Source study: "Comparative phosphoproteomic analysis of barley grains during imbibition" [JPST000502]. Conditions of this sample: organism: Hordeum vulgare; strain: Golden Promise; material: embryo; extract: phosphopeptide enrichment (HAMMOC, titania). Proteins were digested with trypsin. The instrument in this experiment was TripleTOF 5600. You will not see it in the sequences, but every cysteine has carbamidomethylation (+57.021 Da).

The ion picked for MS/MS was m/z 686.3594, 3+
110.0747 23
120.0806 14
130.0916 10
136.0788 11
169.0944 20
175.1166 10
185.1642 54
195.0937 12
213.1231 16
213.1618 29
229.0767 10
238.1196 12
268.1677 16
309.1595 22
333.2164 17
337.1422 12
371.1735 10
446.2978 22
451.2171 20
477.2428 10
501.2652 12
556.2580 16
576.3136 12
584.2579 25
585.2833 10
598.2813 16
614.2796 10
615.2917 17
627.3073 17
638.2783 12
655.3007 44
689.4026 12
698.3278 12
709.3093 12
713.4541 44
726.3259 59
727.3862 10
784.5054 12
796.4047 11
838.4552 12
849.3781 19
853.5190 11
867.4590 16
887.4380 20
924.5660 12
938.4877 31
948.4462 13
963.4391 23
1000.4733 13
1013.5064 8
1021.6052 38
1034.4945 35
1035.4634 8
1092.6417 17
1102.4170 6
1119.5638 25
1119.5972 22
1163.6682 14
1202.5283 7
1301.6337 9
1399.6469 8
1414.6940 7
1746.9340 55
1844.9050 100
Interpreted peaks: 120.0806 is Imm-F, 185.1642 is a2, 213.1618 is b2, 268.1677 is int. PAV, 333.2164 is y3, 446.2978 is y4, 713.4541 is y7, 784.5054 is y8, 796.4047 is b8, 838.4552 is y18-98(2+), 853.5190 is y9-98, 867.4590 is b9, 887.4380 is y18(2+), 924.5660 is y10-98, 938.4877 is b10, 1021.6052 is y11-98, 1092.6417 is y12-98, 1119.5972 is y11, 1163.6682 is y13-98, 1746.9340 is y19-98, 1844.9050 is y19
Suggested sequence: LVAGFNGHAAPAS[+79.9663]APAVLSVK, near certain
Mods: phosphorylation on S13
Mass error: +2.8 ppm
Explained intensity: 46%
Bond coverage: 9 of 20
Residues whose order the peaks leave open: L1-V2, G4-H8, P11-S13, P15-V17, S19-K21